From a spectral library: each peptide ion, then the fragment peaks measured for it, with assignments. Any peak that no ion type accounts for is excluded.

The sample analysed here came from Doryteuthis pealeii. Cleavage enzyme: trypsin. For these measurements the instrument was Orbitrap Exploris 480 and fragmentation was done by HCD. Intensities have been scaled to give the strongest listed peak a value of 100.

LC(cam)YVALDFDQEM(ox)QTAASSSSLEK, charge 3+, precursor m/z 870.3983
[246.127, 20%] <a2>
[258.145, 30%] <y2-H2O>
[274.122, 100%] <b2>
[276.156, 20%] <y2>
[334.176, 27%] <internal YVA>
[399.224, 12%] <internal VALD>
[423.171, 25%] <internal C(cam)YV>
[437.185, 57%] <b3>
[476.271, 20%] <y4>
[494.206, 18%] <internal C(cam)YVA>
[536.256, 18%] <b4>
[563.304, 27%] <y5>
[607.292, 35%] <b5>
[650.336, 40%] <y6>
[737.369, 71%] <y7>
[808.406, 98%] <y8>
[879.441, 88%] <y9>
[980.489, 58%] <y10>
[1108.555, 27%] <y11>
[1168.532, 16%] <y21++>
[1255.587, 14%] <y12>
Certainty: very strong